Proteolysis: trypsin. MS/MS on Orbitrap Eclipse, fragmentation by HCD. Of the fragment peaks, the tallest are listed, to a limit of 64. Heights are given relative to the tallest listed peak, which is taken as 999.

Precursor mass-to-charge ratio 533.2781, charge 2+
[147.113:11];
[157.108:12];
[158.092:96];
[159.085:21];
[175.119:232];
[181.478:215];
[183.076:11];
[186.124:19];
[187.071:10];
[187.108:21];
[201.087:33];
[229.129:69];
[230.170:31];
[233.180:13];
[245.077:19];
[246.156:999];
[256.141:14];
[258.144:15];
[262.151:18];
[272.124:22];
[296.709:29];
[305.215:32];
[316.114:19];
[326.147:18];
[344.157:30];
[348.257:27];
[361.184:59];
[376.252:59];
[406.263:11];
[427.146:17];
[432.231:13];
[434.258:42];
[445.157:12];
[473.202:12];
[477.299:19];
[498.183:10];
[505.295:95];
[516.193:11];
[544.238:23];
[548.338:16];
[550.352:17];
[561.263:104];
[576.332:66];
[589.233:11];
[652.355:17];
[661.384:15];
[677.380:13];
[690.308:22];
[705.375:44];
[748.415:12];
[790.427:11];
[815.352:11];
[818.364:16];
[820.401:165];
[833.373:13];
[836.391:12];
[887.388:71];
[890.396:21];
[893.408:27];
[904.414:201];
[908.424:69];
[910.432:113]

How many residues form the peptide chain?
Residues: 7.

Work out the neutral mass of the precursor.
Using (m/z − 1.00728) × 2, the mass is 1064.542 Da.

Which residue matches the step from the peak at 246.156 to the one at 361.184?
The gap is 115.028, which matches aspartate (D), residue mass 115.027.

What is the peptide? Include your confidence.
(tmtpro)-AEAEDAR, 99%

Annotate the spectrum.
* 157.108 = y1-H2O
* 158.092 = y1-NH3
* 175.119 = y1
* 183.076 = int EA-H2O
* 187.071 = int DA
* 201.087 = int EA
* 229.129 = y2-NH3
* 245.077 = int ED
* 246.156 = y2
* 305.215 = cleaved tag
* 316.114 = int AED
* 344.157 = y3-NH3
* 348.257 = a1
* 361.184 = y3
* 376.252 = b1
* 445.157 = int EAED
* 473.202 = y4-NH3
* 477.299 = a2
* 505.295 = b2
* 544.238 = y5-NH3
* 548.338 = a3
* 561.263 = y5
* 576.332 = b3
* 677.380 = a4
* 690.308 = y6
* 705.375 = b4
* 820.401 = b5

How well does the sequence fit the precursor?
The calculated m/z comes out at 533.2784, for an error of -0.6 ppm.